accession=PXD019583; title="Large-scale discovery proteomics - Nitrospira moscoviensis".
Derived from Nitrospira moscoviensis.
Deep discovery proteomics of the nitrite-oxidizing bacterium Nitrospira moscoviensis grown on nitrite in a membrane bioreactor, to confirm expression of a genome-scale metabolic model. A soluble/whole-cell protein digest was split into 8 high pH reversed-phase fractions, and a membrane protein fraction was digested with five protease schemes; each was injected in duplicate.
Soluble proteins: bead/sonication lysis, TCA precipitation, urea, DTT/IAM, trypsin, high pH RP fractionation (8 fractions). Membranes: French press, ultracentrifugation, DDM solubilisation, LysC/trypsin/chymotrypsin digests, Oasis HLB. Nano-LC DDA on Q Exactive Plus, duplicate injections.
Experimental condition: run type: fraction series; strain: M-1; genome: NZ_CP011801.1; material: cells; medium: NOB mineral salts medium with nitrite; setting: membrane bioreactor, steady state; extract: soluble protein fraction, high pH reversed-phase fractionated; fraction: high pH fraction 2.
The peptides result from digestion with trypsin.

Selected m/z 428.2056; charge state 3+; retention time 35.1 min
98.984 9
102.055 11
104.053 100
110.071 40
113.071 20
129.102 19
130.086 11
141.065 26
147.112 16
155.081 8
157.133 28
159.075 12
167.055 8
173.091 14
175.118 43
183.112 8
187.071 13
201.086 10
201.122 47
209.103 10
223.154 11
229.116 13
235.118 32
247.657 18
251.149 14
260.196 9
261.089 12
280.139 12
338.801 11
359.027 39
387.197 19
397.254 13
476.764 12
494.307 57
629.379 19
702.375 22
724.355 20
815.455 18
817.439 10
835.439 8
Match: GGMEALDDPHIK
How sure: 90%
PTMs: none | Elemental formula: C54H87N15O19S | Calculated monoisotopic mass: 1281.6023 Da | Intensity explained: 38% | Cleavages seen: 5 of 11 | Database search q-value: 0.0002 | From protein: ATP citrate lyase, alpha subunit (aclA, A0A0K2G940) | Protein positions: 94-105 | Species: Nitrospira moscoviensis
What each peak is:
98.984 9 none
102.055 11 immonium E
104.053 100 immonium M
110.071 40 immonium H
113.071 20 none
129.102 19 y1-H2O+
130.086 11 y1-NH3+
141.065 26 none
147.112 16 y1+
155.081 8 none
157.133 28 none
159.075 12 none
167.055 8 none
173.091 14 none
175.118 43 none
183.112 8 none
187.071 13 none
201.086 10 none
201.122 47 none
209.103 10 none
223.154 11 none
229.116 13 none
235.118 32 none
247.657 18 y4++
251.149 14 none
260.196 9 y2+
261.089 12 none
280.139 12 none
338.801 11 none
359.027 39 none
387.197 19 none
397.254 13 y3+
476.764 12 none
494.307 57 y4+
629.379 19 none
702.375 22 none
724.355 20 y6+
815.455 18 none
817.439 10 none
835.439 8 none